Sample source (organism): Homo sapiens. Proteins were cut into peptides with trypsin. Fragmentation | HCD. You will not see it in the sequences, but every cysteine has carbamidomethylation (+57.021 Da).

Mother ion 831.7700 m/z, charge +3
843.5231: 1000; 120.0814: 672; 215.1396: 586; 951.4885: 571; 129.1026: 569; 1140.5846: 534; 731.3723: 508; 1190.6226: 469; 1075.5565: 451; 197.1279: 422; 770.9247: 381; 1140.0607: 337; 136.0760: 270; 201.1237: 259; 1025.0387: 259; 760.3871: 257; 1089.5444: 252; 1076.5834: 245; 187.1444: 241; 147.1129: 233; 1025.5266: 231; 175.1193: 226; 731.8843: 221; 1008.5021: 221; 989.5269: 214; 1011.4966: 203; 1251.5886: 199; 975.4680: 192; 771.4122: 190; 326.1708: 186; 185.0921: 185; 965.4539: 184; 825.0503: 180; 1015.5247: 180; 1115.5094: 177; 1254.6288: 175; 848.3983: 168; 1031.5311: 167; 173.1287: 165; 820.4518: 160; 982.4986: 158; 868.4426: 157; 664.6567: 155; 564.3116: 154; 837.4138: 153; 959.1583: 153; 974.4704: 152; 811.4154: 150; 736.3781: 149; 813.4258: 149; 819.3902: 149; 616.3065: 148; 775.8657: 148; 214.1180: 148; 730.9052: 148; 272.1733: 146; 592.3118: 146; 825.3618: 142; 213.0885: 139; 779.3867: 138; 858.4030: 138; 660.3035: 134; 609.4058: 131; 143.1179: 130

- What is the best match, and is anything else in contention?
  1) LTETFDFVHNVM(+15.99)SIPHHIIVK (99%)

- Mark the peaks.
  843.5231: y7, 120.0814: immonium F, 215.1396: b2, 951.4885: y16(2+), 129.1026: y1-H2O, 1190.6226: y20(2+), 1075.5565: y18(2+), 197.1279: b2-H2O, 770.9247: y13(2+), 1025.0387: y17(2+), 187.1444: a2, 147.1129: y1, 1011.4966: b17(2+), 326.1708: b3-H2O, 820.4518: y14(2+), 609.4058: y5